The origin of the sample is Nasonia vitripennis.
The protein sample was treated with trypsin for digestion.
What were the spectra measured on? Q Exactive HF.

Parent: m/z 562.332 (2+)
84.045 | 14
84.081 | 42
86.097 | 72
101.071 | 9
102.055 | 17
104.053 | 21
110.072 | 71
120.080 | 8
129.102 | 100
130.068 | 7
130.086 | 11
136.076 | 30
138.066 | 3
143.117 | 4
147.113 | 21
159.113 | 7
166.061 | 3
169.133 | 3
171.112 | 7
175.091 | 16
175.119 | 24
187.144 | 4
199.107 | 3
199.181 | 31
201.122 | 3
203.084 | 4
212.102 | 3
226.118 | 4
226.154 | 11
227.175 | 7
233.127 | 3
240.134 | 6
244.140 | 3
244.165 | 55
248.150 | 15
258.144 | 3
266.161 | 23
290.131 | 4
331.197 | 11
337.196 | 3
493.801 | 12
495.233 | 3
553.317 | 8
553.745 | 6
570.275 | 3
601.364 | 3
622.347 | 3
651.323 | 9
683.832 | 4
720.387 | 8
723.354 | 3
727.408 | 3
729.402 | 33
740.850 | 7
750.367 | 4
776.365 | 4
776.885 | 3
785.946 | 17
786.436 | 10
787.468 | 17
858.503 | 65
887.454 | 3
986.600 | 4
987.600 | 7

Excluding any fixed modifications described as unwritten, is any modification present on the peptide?
No, there is none to report.

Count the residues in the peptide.
Residues: 10.

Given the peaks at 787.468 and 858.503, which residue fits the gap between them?
Difference 71.035, in line with alanine (A) (residue mass 71.037).

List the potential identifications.
HKASVIEALR, probability 99%

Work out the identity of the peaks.
84.045: E-H2O immonium, 84.081: K-NH3 immonium, 86.097: L/I immonium, 102.055: E immonium, 110.072: H immonium, 175.119: y1, 240.134: internal ASV-H2O, 248.150: b2-H2O, 258.144: internal ASV, 266.161: b2, 337.196: b3, 493.801: y9^2, 553.317: precursor-H2O^2, 601.364: y5, 787.468: y7, 858.503: y8, 986.600: y9

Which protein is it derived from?
Large ribosomal subunit protein uL16 (100120189, A0A7M7GGK3), residues 144 to 153.

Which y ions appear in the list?
y1, y5, y7, y8 and y9.

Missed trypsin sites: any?
Number missed: 1, directly after K2.